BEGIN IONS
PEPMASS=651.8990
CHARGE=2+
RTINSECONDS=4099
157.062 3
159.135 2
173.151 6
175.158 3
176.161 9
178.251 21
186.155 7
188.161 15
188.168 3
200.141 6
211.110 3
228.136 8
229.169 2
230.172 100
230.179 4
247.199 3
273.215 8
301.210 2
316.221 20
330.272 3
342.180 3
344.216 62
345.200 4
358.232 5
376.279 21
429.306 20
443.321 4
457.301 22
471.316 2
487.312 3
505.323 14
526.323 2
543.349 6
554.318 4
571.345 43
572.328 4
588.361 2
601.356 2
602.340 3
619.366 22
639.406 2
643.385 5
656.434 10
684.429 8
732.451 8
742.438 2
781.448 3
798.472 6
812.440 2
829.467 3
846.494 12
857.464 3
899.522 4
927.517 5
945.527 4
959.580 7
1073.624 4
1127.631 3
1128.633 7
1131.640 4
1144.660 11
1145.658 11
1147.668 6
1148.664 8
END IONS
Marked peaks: y1 +K[+229.1629] = 376.28 | y2 +E = 505.32 | y3 +N = 619.37 | y4 +I = 732.45 | y5 +N = 846.49 | y6 +I = 959.58 | b1 +[+229.1629]-N = 344.22 | b2 +I = 457.30 | b3 +N = 571.35 | b4 +I = 684.43 | b5 +N = 798.47 | b6 +E = 927.52 | y2-H2O = 487.31 | y3-H2O = 601.36 | y3-NH3 = 602.34 | y5-NH3 = 829.47 | b3-NH3 = 554.32 | b5-NH3 = 781.45 | a1 = 316.22 | a2 = 429.31 | a3 = 543.35 | a4 = 656.43 | a6 = 899.52 | parent-NH3(2+) = 643.39 | internal-IN-CO = 200.14 | internal-IN = 228.14 | internal-NIN = 342.18 | cleaved tag = 230.17
Assignment: [+229.1629]-NININEK[+229.1629] (prob. 99%)
PTMs: a TMT 6/10/11-plex tag on the N-terminus and a TMT 6/10/11-plex tag on K7
Precursor mass error: +9.6 ppm
Bond coverage: 6 of 6
Protein match: YdjG (Dhaf_3076, B8G038)
Protein positions: 277-283
Protein's organism: Desulfitobacterium hafniense

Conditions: In terms of species, the sample is from Desulfitobacterium hafniense DCB-2. Sample details: strain: DCB-2; material: cells; extract: OFF-Gel peptide fraction; fraction: 07. Protease for the digest: trypsin. Note that the data were acquired on Orbitrap Fusion Lumos with HCD fragmentation.